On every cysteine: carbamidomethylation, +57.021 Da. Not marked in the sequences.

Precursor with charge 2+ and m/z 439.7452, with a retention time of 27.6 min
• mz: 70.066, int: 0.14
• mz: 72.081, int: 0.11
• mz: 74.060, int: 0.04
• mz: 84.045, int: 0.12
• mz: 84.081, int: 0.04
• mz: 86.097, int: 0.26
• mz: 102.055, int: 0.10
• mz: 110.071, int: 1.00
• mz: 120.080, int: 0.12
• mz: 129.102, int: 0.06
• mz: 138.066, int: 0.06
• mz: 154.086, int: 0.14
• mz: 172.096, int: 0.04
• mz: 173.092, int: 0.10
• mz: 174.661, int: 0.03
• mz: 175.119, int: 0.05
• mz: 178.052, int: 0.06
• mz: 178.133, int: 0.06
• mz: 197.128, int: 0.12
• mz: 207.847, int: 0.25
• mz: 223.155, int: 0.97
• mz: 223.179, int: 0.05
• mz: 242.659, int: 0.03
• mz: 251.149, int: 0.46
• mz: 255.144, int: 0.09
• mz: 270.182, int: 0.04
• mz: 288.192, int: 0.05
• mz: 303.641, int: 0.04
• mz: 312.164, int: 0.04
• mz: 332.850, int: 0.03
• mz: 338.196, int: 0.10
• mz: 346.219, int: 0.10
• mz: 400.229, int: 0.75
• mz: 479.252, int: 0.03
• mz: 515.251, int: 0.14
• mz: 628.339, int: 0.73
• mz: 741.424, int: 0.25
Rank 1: HILDAGPR (high, 99%)
Formula: C38H63N13O11 | Monoisotopic mass: 877.4770 Da | Error: -1.3 ppm | Explained intensity: 73% | From protein: Condensation domain-containing protein involved in non-ribosomal peptide synthesis (RAM_31965, A0A9R0P1Z3) | Location: 920-927
Annotation: y1 = 175.119, y4 = 400.229, y5 = 515.251, y6 = 628.339, y7 = 741.424, b2 = 251.149, y2-17 = 255.144, y3-17 = 312.164, b3-18 = 346.219, a2 = 223.155, imm(P) = 70.066, imm(L/I) = 86.097, imm(H) = 110.071

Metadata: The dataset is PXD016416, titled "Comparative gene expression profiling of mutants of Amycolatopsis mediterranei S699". Sample origin: Amycolatopsis mediterranei S699. Sample details: material: cells. Protein cleavage by trypsin. MS used: Q Exactive.